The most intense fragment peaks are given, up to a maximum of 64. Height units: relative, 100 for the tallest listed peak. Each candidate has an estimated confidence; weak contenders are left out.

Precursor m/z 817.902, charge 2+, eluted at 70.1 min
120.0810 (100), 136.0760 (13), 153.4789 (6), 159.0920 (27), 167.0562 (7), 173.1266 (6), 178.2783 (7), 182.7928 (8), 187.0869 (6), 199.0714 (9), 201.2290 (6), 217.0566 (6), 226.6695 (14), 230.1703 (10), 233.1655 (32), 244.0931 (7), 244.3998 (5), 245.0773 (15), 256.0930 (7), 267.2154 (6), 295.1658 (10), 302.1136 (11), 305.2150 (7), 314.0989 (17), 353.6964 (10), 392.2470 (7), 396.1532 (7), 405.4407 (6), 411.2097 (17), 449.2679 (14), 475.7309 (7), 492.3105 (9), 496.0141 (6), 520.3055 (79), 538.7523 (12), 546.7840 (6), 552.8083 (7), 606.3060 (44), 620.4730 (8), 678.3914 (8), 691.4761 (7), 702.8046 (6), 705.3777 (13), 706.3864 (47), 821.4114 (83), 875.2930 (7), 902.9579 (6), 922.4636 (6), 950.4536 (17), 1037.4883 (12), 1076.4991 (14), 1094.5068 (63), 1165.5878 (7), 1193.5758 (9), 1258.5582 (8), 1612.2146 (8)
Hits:
- (+304.21)-SGAWDESGVFIY	99%
Modifications: a TMTpro tag on the N-terminus
Monoisotopic mass: 1633.7949 Da
Matched intensity: 62%
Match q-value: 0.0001
Protein: Coatomer subunit alpha (COPA, P53621)
Protein positions: 532-543
Precursor neutral mass: 1633.789 Da
Assigned peaks: y2 at 295.1658; b1 at 392.2470; b2 at 449.2679; b3 at 520.3055; b4 at 706.3864; b5 at 821.4114; b6 at 950.4536; b7 at 1037.4883; b8 at 1094.5068; b9 at 1193.5758; b8-H2O at 1076.4991; a3 at 492.3105; a4 at 678.3914; a6 at 922.4636; a9 at 1165.5878; internal-DE at 245.0773; internal-WD at 302.1136; immonium F at 120.0810; immonium Y at 136.0760; immonium W at 159.0920; whole tag at 305.2150

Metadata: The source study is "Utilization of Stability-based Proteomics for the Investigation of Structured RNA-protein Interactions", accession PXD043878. Species sampled: Homo sapiens. Conditions of this sample: strain: LNCaP; material: nuclear lysate. Proteolysis: trypsin. The spectra come from Orbitrap Exploris 480, and fragmentation was by HCD.